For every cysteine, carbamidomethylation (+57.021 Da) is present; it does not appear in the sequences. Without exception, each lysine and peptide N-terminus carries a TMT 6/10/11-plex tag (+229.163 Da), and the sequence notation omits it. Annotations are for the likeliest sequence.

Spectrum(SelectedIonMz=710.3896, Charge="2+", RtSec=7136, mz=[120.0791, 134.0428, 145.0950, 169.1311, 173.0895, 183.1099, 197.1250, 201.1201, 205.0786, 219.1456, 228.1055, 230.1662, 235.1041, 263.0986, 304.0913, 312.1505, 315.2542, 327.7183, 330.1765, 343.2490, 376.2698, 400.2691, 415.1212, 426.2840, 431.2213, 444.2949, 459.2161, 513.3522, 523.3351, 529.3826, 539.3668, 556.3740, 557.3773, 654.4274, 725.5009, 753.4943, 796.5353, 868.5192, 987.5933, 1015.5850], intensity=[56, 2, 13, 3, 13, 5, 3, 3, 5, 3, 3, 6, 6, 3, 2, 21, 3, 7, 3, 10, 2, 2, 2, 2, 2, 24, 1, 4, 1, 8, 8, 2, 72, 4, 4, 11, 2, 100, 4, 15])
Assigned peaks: 134.0428 [y1 +D] | 205.0786 [y2 +A] | 343.2490 [b1 +I] | 444.2949 [b2 +T] | 557.3773 [b3 +L] | 654.4274 [b4 +P] | 753.4943 [b5 +V] | 868.5192 [b6 +D] | 1015.5850 [b7 +F] | 426.2840 [b2-H2O] | 539.3668 [b3-H2O] | 315.2542 [a1] | 529.3826 [a3] | 725.5009 [a5] | 987.5933 [a7] | 145.0950 [internal TA-CO] | 169.1311 [internal PV-CO] | 173.0895 [internal TA] | 183.1099 [internal VT-H2O] | 197.1250 [internal PV] | 201.1201 [internal VT] | 235.1041 [internal DF-CO] | 263.0986 [internal DF] | 312.1505 [internal PVD] | 459.2161 [internal PVDF] | 120.0791 [imm F] | 230.1662 [cleaved tag]
Suggested sequence: ITLPVDFVTAD
ID confidence: 99%
Matched intensity: 92%
Backbone bonds with an ion: 9 of 10
Termini: one end was not made by the enzyme
Residues the ladder does not order: V8-T9

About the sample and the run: Sample from Mus musculus. Recorded for this sample: run type: fraction series; material: striatum; mixed conditions: vehicle + L-dopa and sitagliptin + L-dopa; fraction: fraction 05. For digestion, trypsin was used. Fragmentation: HCD; instrument: Orbitrap Exploris 240.